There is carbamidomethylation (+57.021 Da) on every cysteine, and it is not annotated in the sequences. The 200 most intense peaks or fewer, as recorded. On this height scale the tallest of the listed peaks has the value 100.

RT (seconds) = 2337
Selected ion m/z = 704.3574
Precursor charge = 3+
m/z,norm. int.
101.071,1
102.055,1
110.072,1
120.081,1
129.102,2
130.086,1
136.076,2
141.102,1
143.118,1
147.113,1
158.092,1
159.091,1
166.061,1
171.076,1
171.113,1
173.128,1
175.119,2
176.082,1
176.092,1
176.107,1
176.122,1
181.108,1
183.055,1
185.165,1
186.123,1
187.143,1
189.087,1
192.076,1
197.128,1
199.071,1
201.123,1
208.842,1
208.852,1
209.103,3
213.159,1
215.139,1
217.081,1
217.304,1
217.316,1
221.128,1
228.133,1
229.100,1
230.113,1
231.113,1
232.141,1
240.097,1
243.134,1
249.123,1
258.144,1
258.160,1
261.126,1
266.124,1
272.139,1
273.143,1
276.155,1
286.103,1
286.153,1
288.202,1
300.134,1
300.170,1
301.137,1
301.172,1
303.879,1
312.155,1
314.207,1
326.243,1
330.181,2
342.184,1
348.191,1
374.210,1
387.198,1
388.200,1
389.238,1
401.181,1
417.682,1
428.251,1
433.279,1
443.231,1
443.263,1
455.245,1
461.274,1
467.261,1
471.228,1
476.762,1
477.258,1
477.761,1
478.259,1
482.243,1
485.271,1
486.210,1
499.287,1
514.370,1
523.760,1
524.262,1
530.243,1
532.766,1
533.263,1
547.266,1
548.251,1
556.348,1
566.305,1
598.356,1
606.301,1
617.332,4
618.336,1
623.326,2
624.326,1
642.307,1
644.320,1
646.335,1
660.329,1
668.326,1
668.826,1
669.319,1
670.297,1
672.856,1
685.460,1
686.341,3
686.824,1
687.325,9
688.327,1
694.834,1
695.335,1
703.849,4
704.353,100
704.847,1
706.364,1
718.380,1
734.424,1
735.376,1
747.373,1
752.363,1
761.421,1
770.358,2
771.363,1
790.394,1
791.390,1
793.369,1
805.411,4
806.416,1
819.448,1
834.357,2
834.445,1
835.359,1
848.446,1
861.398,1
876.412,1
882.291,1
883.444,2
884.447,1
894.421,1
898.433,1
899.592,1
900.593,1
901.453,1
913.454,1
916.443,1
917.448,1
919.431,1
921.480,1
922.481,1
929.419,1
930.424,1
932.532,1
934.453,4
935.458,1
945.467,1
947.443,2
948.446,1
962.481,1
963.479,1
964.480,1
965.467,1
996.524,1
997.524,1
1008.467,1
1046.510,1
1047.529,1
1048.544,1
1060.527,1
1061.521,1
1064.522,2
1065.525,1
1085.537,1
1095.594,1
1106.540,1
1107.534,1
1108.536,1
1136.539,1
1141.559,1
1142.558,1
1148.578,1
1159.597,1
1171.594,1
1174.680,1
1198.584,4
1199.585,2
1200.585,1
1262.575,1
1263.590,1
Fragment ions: y1 at 147.113, y2 at 276.155, y3 at 389.238, y5 at 617.332, y6 at 718.380, y7 at 805.411, y8 at 934.453, y9 at 1047.529, y10 at 1148.578, b2 at 171.113, b3 at 228.133, b5 at 485.271, b6 at 598.356, b7 at 761.421, b8 at 848.446, b9 at 963.479, b9²⁺ at 482.243, b10 at 1064.522, b10²⁺ at 532.766, y1-H2O at 129.102, y1-NH3 at 130.086, y2-H2O at 258.144, y8-H2O at 916.443, b5-H2O at 467.261, b9-H2O at 945.467, b10-H2O at 1046.510, b10-H2O²⁺ at 523.760, b11-H2O at 1159.597, a2 at 143.118, p³⁺ at 704.353, internal PML at 342.184, internal GKEI at 428.251, internal TPML at 443.231, internal PMLE at 471.228, E immonium at 102.055, Y immonium at 136.076, b10-H2O²⁺ M+1 at 524.262, b10²⁺ M+1 at 533.263, y5 M+1 at 618.336, y7 M+1 at 806.416, y8-H2O M+1 at 917.448, y8 M+1 at 935.458, b9 M+1 at 964.480, b10 M+1 at 1065.525
Match: VAGKEIYSDTLESTPMLEK - firm, 99%
Elemental formula: C92H151N21O33S; Calculated monoisotopic mass: 2110.0504 Da; Error: -0.0 ppm; Bonds covered: 15 of 18; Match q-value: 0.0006; Organism: Homo sapiens; Neutral mass: 2110.050 Da; Order not fixed by the main ion series: V1-A2, K4-E5, P15-M16

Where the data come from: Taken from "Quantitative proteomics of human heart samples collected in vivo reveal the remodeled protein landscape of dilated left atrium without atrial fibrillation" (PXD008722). The analysed material came from Homo sapiens. Conditions of this sample: material: right atrium biopsy; clinical group: mitral valve regurgitation; fraction: 6. Proteolytic enzyme: trypsin. Run on Q Exactive, fragmented with HCD.